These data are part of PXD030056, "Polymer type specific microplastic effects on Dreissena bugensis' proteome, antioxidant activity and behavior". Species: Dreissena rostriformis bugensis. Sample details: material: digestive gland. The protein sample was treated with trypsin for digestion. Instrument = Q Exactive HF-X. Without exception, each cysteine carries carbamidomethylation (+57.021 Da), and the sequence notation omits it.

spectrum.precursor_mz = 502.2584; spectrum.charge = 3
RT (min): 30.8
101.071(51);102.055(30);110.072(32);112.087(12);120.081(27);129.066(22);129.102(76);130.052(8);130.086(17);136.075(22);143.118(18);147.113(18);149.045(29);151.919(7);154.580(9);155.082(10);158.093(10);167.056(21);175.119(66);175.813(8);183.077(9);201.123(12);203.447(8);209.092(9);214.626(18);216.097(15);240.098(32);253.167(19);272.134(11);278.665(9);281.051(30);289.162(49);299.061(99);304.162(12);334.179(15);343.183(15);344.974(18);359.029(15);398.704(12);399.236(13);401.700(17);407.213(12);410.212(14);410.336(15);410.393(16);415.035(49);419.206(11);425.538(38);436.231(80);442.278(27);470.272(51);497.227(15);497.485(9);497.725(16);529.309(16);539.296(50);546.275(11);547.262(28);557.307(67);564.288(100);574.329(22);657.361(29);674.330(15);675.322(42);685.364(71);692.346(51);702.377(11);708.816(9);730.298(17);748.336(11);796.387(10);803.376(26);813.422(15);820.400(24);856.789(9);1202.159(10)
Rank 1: LREASQQQQFNR [confident, 99%]
Chemical formula: C62H101N23O21 | Monoisotopic mass: 1503.7542 Da | Error: -0.6 ppm | Bonds covered: 9 of 11 | Precursor neutral mass: 1503.753 Da
Explained peaks: 101.071 = immonium Q, 102.055 = immonium E, 112.087 = immonium R-NH3, 120.081 = immonium F, 158.093 = y1-NH3, 175.119 = y1, 216.097 = int SQ, 253.167 = b2-NH3, 272.134 = y2-NH3, 289.162 = y2, 334.179 = b6-H2O²⁺, 343.183 = b6²⁺, 398.704 = b7-NH3²⁺, 399.236 = b3, 407.213 = b7²⁺, 419.206 = y3-NH3, 436.231 = y3, 442.278 = a4, 470.272 = b4, 529.309 = a5, 539.296 = b5-H2O, 546.275 = y4-H2O, 547.262 = y4-NH3, 557.307 = b5, 564.288 = y4, 675.322 = y5-NH3, 685.364 = b6, 692.346 = y5, 796.387 = b7-NH3, 803.376 = y6-NH3, 813.422 = b7, 820.400 = y6